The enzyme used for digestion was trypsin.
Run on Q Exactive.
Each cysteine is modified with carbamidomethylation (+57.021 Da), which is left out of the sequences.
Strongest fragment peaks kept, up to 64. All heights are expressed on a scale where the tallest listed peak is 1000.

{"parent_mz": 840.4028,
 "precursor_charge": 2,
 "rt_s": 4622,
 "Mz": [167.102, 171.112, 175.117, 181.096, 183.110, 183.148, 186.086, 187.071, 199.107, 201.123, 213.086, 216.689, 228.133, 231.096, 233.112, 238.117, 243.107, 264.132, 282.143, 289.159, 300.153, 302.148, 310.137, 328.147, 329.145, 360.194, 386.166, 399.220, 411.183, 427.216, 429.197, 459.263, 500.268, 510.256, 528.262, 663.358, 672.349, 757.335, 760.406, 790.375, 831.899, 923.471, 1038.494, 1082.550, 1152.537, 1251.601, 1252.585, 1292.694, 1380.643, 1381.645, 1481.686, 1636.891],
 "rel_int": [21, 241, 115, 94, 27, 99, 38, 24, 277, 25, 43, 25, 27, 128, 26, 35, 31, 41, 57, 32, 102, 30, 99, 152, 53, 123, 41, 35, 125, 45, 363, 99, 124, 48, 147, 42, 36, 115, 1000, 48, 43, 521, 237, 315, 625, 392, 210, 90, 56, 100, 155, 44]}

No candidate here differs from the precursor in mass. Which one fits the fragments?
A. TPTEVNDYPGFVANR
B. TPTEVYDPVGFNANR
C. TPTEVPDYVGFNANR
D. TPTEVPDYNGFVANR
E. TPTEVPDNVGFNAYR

The peptide is TPTEVNDYPGFVANR (A).

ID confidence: 0.99
Ions assigned: 171.11 a2, 175.12 y1, 181.10 b2-H2O, 186.09 internal-AN, 199.11 b2, 213.09 internal-TE-H2O, 231.10 internal-TE, 282.14 b3-H2O, 289.16 y2, 300.15 b3, 302.15 internal-PGF, 310.14 internal-PTE-H2O, 328.15 internal-PTE, 329.15 internal-VND, 360.19 y3, 411.18 b4-H2O, 427.22 internal-PTEV, 429.20 b4, 459.26 y4, 500.27 a5, 510.26 b5-H2O, 528.26 b5, 663.36 y6, 757.34 b7, 760.41 y7, 831.90 precursor-NH3++, 923.47 y8, 1038.49 y9, 1152.54 y10, 1251.60 y11, 1380.64 y12, 1481.69 y13